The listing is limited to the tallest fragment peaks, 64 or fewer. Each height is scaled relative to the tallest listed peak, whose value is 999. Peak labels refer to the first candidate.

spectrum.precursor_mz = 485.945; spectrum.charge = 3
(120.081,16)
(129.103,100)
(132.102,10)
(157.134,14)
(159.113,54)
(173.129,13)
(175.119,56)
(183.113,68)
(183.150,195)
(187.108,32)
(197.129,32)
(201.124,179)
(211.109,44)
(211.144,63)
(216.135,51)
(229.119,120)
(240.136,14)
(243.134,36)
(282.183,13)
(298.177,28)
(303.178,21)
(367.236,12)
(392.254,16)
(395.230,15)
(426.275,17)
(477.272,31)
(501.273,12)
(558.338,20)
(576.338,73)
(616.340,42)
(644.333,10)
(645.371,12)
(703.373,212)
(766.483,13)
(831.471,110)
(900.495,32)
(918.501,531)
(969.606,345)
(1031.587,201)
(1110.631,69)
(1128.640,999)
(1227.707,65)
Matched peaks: y1 175.119 | y2 303.178 | y5 616.340 | y6 703.373 | y7 831.471 | y8 918.501 | y9 1031.587 | y10 1128.640 | y11 1227.707 | b2 229.119 | y8-H2O 900.495 | y10-H2O 1110.631 | b2-H2O 211.109 | a2 201.124 | internal PI-CO 183.150 | internal VP 197.129 | internal PI 211.144 | internal SK 216.135 | internal PIS 298.177
Proposed sequence: EVVPISKSEALQR
Chance of being right: 99%
Molecular formula: C63H110N18O21 | Calculated monoisotopic mass: 1454.8093 Da | Share of listed intensity explained: 76% | Bonds covered: 9 of 12 | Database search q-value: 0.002 | Source protein: Probable ATP-dependent RNA helicase DHX40 (DHX40, Q8IX18) | Position in protein: 381-393 | Protein's organism: Homo sapiens | Measured neutral mass: 1454.813 Da

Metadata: organism=Homo sapiens. Recorded for this sample: extract: MHC class I immunoprecipitated peptides. The peptides were measured without protease digestion. Analysis was carried out on orbitrap.